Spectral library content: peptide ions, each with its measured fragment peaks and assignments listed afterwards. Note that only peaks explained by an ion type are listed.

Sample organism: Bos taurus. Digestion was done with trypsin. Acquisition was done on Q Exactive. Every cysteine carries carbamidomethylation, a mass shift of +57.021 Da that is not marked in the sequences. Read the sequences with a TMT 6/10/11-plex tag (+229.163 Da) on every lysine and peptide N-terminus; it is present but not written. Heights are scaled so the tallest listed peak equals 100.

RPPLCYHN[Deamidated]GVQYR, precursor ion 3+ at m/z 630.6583
110.0710 100 Imm-H
112.0866 13 Imm-R-NH3
133.0428 21 Imm-C(cam)
136.0755 41 Imm-Y
158.0920 17 y1-NH3
175.1186 55 y1
230.1700 84 intact tag
386.2691 13 b1
427.2469 12 b5(2+)
437.7118 12 y7(2+)
577.3097 20 b7(2+)
622.3291 74 y5
624.9828 19 prec-NH3(3+)
634.8228 41 b8(2+)
737.3563 42 y6
874.4155 14 y7
Assignment confidence: 0.99